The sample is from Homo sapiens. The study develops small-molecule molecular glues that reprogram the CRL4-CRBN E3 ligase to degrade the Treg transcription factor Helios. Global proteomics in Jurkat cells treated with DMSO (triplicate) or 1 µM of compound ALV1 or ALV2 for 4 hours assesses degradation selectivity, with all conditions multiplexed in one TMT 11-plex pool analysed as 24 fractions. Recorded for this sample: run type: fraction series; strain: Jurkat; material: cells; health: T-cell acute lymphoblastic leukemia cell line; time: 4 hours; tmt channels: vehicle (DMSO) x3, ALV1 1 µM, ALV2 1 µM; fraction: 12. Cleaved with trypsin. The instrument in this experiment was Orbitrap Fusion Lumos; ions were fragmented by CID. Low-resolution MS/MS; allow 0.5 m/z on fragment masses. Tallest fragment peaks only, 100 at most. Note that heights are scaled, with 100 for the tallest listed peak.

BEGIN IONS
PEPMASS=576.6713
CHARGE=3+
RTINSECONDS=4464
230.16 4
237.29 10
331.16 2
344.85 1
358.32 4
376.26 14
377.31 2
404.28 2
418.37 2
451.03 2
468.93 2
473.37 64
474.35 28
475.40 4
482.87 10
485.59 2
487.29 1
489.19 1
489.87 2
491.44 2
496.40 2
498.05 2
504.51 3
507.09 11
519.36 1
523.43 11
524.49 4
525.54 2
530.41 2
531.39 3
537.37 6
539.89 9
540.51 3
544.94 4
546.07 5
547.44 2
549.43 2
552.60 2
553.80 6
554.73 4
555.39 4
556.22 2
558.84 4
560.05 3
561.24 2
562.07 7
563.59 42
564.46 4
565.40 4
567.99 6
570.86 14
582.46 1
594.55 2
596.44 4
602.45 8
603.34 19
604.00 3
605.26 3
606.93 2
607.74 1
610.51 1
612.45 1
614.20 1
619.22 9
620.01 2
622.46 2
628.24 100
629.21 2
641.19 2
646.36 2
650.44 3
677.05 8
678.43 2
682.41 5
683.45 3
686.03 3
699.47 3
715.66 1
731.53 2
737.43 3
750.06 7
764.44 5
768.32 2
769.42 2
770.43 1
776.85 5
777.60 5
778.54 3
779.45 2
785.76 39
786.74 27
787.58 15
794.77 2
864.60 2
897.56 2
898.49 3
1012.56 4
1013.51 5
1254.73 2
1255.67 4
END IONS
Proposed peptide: [TMT6plex]-QDELIVLNVSGRR, near certain
Chemical formula: C71[13C]4H131N22[15N]O23; Calculated mass: 1726.9893 Da; Bond coverage: 4 of 12; Protein match: A-type voltage-gated potassium channel KCND3 (KCND3, Q9UK17); Protein positions: 38-50; Taxon: Homo sapiens; Neutral mass: 1726.992 Da; Order not shown by the fragments: L4-G11
Peaks accounted for: y2 331.16 | y10^2 563.59 | y12^2 686.03 | b1 358.32 | b2 473.37 | b2^2 237.29 | b3 602.45 | y12-18^2 677.05 | precursor-18^3 570.86 | b2 M+1 474.35